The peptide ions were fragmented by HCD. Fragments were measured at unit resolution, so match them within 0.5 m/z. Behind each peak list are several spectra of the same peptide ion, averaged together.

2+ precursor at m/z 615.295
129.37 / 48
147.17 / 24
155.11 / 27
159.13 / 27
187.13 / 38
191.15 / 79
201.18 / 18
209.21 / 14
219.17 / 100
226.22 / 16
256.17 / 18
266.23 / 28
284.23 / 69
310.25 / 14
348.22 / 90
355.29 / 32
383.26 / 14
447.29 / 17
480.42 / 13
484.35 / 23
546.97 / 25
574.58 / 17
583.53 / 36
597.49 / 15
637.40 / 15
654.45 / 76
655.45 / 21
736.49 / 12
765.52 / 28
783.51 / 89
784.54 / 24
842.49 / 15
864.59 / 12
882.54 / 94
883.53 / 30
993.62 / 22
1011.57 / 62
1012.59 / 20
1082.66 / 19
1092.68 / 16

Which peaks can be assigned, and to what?
- 147.17: y1
- 191.15: a2
- 201.18: b2-H2O
- 219.17: b2
- 266.23: y2-H2O
- 284.23: y2
- 348.22: b3
- 355.29: y3
- 383.26: y7-H2O 2+
- 447.29: b4
- 484.35: y4
- 597.49: y5
- 637.40: y6-NH3
- 654.45: y6
- 655.45: y6 isotope
- 765.52: y7-H2O
- 783.51: y7
- 784.54: y7 isotope
- 864.59: y8-H2O
- 882.54: y8
- 883.53: y8 isotope
- 993.62: y9-H2O
- 1011.57: y9
- 1012.59: y9 isotope
- 1082.66: y10

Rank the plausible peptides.
- M(+15.99)AEVEGLEAHK [0.99]

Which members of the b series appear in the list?
b2, b3 and b4.